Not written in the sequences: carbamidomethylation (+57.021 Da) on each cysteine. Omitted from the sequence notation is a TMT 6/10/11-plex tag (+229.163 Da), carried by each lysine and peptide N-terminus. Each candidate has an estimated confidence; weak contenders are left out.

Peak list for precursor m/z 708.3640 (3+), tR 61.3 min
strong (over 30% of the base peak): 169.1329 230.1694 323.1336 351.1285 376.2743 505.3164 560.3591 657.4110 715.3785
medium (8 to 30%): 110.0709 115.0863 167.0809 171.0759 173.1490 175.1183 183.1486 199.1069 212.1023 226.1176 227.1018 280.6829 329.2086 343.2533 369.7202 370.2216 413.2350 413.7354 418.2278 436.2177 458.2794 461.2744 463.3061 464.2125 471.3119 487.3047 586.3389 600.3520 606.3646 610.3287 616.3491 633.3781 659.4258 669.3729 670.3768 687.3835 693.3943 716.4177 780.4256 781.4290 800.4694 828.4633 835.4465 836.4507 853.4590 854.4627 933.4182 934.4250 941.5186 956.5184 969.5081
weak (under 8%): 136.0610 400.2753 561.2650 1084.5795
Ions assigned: 376.2743 y1 +K | 505.3164 y2 +E | 633.3781 y3 +Q | 343.2533 b1 +L | 458.2794 b2 +D | 586.3389 b3 +Q | 715.3785 b4 +E | 828.4633 b5 +L | 956.5184 b6 +Q | 1084.5795 b7 +Q | 487.3047 y2-H2O | 616.3491 y3-NH3 | 716.4177 y4-H3PO4 | 941.5186 y6-H3PO4 | 687.3835 a4 | 800.4694 a5 | 230.1694 cleaved tag
Best hit: LDQELQQPQT[Phospho]QEK (high)
Explained intensity: 34% | Backbone bonds with an ion: 10 of 12 | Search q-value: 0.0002 | Protein: TP53-binding protein 1 (TP53BP1, Q12888) | Residues: 846-858 | Protein's organism: Homo sapiens | Neutral mass: 2122.070 Da

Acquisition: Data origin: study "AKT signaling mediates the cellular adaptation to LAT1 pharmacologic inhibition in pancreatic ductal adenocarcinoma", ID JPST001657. The sample was obtained from Homo sapiens. Enzyme used for proteolysis: trypsin. Run on Q Exactive.